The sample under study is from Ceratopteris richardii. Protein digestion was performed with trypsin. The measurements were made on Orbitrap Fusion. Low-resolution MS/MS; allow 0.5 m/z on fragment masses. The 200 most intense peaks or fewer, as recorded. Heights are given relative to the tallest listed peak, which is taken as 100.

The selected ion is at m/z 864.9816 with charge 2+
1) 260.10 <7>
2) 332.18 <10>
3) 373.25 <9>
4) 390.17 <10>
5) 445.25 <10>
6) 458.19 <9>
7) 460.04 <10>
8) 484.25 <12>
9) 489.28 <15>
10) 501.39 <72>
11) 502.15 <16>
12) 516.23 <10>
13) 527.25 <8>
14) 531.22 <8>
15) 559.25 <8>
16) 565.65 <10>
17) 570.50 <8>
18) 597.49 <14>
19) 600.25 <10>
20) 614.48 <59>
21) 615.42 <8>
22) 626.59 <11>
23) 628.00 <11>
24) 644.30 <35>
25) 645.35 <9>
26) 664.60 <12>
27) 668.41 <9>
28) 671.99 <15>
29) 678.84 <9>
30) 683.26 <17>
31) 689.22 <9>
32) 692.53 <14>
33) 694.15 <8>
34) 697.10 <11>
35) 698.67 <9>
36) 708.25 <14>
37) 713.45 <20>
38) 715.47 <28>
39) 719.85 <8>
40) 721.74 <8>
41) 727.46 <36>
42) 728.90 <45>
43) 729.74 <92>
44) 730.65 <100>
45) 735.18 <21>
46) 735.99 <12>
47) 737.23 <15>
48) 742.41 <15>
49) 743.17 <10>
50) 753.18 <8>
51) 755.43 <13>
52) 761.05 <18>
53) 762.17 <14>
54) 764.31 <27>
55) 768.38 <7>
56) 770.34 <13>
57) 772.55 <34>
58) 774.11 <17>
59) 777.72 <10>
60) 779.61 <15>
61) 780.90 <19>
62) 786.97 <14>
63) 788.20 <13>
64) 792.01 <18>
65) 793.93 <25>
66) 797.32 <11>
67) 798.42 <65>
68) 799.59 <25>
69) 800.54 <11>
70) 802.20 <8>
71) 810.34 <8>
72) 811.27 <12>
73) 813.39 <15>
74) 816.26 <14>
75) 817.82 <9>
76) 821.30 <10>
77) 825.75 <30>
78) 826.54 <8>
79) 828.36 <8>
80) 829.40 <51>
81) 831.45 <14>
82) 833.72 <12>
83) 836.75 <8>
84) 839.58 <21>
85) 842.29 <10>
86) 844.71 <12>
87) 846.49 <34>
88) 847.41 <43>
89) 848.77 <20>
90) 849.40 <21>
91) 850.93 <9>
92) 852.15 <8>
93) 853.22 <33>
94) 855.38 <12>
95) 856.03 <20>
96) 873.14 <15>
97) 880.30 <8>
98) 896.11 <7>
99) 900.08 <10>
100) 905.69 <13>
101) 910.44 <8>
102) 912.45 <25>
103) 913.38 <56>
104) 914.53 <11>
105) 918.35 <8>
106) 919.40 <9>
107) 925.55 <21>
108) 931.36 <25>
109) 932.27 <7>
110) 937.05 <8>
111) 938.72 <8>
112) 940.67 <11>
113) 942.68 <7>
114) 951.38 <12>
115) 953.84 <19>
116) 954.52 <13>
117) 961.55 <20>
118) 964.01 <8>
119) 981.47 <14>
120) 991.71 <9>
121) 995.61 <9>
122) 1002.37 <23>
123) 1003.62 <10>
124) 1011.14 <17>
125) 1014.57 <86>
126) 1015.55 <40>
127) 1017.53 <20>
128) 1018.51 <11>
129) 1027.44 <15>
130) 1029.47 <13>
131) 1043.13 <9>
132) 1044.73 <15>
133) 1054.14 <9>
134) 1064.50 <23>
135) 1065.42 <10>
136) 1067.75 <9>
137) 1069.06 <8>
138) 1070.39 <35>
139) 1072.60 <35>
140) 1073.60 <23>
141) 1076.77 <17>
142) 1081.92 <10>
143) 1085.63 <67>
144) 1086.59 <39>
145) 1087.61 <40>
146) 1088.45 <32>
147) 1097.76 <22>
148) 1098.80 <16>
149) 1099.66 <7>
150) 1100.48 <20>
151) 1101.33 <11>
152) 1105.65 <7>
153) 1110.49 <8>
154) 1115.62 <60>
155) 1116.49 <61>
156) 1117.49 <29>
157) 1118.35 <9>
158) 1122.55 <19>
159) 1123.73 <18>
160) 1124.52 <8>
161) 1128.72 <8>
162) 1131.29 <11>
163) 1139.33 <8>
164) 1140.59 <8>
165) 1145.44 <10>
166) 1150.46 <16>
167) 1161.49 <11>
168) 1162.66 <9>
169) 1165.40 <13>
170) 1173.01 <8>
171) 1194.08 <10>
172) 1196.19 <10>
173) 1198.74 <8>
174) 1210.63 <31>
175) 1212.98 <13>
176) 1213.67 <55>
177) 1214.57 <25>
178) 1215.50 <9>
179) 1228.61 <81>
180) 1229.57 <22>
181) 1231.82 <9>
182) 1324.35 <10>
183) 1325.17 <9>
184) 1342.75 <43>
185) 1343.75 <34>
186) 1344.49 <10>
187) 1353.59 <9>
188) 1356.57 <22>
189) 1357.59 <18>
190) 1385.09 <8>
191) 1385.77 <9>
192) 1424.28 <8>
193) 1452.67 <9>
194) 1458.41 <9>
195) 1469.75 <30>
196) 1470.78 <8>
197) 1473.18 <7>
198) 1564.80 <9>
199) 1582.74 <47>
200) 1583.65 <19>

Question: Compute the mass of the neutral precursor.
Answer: Neutral mass: 1727.949 Da; formula: (m/z − 1.00728) × 2.

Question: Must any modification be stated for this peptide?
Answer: Nope.

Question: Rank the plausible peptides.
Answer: AIAMEQATDALIQLIK
Probability correct: 0.99

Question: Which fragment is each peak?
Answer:
  260.10 y2
  373.25 y3
  484.25 y4-NH3
  501.39 y4
  516.23 b5
  614.48 y5
  615.42 y5 iso1
  644.30 b6
  645.35 b6 iso1
  715.47 b7
  727.46 y6
  798.42 y7 or b8-H2O
  829.40 y15(2+)
  856.03 precursor-H2O(2+)
  913.38 b9-H2O or y8
  931.36 b9
  932.27 b9 iso1
  1002.37 b10
  1014.57 y9
  1015.55 y9 iso1
  1085.63 y10
  1086.59 y10 iso1
  1115.62 b11
  1210.63 b12-H2O
  1213.67 y11
  1214.57 y11 iso1
  1228.61 b12
  1229.57 b12 iso1
  1342.75 y12
  1343.75 y12 iso1
  1356.57 b13
  1357.59 b13 iso1
  1469.75 b14
  1470.78 b14 iso1
  1564.80 b15-H2O
  1582.74 b15
  1583.65 b15 iso1

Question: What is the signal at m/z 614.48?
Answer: m/z 614.48 corresponds to y5, i.e. the last 5 residues (IQLIK), charge 1+.

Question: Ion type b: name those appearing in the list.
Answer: b5, b6, b7, b9, b10, b11, b12, b13, b14 and b15.

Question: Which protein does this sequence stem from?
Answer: 4-hydroxy-3-methylbut-2-en-1-yl diphosphate synthase (ferredoxin), chloroplastic (KP509_17G077300, A0A8T2SWD7), residues 716 to 731.

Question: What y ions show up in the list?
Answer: y2, y3, y4, y5, y6, y9, y10, y11, y12 and y15.